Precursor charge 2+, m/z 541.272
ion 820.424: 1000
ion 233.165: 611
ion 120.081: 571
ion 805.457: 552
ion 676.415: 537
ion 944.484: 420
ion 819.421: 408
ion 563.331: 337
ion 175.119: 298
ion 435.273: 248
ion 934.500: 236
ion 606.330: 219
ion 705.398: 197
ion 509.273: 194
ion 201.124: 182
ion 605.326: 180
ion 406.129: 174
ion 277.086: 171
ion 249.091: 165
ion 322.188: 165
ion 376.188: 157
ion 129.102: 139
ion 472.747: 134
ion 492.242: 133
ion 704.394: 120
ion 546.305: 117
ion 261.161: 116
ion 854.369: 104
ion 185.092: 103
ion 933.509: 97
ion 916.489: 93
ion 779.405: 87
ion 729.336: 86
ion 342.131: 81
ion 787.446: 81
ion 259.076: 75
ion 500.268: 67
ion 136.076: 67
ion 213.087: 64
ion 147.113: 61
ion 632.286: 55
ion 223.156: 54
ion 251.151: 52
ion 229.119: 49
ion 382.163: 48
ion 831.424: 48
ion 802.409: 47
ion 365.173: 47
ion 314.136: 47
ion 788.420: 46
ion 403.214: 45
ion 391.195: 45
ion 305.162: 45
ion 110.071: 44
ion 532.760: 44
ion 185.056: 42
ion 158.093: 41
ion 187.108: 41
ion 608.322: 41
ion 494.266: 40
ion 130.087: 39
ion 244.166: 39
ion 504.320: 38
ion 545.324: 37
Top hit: M[Oxidation]EELQLFR (99%)
Mods: oxidation on M1
Elemental formula: C47H76N12O15S
Explained intensity: 51%
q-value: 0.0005
Precursor neutral mass: 1080.529 Da
Peak annotations: imm F at 120.081, y1-NH3+ at 158.093, y1+ at 175.119, b2-CH4SO+ at 213.087, internal LF-CO at 233.165, a2+ at 249.091, b2-H2O+ at 259.076, internal LF at 261.161, b2+ at 277.086, y2-NH3+ at 305.162, y2+ at 322.188, b3-CH4SO+ at 342.131, b3+ at 406.129, y3+ at 435.273, precursor-CH4SO++ at 509.273, precursor-NH3++ at 532.760, y4-H2O+ at 545.324, y4-NH3+ at 546.305, y4+ at 563.331, y5+ at 676.415, y6-H2O+ at 787.446, y6+ at 805.457, y7-H2O+ at 916.489, y7+ at 934.500

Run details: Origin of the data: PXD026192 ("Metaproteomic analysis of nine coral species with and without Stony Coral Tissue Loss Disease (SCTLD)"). The proteins were cleaved with trypsin. The instrument used was Orbitrap Fusion Lumos.